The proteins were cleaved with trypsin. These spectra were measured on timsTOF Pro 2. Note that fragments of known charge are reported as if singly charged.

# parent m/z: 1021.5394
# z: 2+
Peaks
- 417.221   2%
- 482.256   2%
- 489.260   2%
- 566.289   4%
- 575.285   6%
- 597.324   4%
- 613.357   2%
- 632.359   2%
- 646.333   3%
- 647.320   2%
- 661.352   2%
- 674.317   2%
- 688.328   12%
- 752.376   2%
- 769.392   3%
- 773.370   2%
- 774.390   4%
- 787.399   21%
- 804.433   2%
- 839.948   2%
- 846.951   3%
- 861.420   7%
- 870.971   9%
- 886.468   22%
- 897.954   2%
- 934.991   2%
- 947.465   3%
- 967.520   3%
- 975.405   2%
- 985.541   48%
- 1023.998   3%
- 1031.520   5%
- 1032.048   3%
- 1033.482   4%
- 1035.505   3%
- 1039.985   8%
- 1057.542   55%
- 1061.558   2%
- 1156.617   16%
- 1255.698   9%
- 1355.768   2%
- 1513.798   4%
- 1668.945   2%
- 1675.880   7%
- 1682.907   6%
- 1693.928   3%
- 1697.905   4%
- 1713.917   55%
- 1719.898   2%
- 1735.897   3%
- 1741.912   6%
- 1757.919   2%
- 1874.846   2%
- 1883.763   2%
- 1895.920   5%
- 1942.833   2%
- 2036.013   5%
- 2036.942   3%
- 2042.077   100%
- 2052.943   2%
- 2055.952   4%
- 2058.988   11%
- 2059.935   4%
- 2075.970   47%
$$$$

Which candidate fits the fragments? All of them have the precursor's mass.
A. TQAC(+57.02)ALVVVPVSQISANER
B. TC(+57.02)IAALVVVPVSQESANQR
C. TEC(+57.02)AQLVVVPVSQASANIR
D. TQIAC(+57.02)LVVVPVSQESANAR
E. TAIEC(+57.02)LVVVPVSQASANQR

Candidate E. How many b and y ions match? 1 for A, 2 for B, 0 for C, 2 for D and 12 for E.

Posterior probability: 99%
Ions assigned: 417.22 (y(3)) | 575.29 (y(5)) | 646.33 (y(6)) | 688.33 (b(6)) | 769.39 (b(7)-H2O) | 774.39 (y(7)) | 787.40 (b(7)) | 861.42 (y(8)) | 886.47 (b(8)) | 967.52 (b(9)-H2O) | 985.54 (b(9)) | 1057.54 (y(10)) | 1156.62 (y(11)) | 1255.70 (y(12)) | 2042.08 (parent)